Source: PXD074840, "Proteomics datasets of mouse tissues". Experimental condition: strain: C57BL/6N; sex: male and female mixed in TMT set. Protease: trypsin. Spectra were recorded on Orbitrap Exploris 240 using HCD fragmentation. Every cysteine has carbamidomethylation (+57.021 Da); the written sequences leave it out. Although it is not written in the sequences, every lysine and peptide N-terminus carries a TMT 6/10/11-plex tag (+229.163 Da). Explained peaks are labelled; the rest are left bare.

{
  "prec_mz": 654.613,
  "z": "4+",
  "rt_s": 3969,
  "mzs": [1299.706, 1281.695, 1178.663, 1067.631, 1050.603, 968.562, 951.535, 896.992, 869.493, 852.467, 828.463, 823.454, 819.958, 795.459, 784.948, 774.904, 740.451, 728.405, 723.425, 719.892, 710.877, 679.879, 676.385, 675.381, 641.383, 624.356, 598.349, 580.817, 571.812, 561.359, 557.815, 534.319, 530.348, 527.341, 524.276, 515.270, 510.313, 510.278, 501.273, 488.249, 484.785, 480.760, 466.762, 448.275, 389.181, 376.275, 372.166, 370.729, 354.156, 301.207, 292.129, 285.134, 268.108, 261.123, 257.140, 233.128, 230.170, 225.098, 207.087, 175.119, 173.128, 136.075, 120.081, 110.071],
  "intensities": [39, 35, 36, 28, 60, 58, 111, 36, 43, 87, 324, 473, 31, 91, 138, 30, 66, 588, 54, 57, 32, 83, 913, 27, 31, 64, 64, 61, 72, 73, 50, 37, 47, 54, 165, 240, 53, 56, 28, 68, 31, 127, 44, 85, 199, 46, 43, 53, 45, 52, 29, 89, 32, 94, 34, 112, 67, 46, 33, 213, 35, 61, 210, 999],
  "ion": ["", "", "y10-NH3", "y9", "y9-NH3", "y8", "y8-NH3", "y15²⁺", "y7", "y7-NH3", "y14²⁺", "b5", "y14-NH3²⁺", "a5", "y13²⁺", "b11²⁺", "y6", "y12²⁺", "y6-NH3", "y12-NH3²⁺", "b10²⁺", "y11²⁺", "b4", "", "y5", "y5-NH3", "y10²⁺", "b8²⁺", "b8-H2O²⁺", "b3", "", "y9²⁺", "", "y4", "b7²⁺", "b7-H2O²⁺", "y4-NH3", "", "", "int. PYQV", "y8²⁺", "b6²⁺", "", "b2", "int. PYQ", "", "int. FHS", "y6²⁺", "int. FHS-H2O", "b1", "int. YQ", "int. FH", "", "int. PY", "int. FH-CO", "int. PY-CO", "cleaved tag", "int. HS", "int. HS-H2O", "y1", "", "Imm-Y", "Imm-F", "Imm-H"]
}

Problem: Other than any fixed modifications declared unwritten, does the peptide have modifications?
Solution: Negative.

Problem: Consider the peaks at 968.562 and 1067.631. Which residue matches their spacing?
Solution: Subtraction gives 99.069, which matches the residue mass of valine (V) (99.068).

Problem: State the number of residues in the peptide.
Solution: The peptide is 20 residues long.

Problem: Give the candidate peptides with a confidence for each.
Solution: AFLDFHSLPYQVVEVNPVRR - 99%

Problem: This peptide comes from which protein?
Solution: Prostaglandin E synthase 2 (Ptges2, Q8BWM0), residues 117 to 136.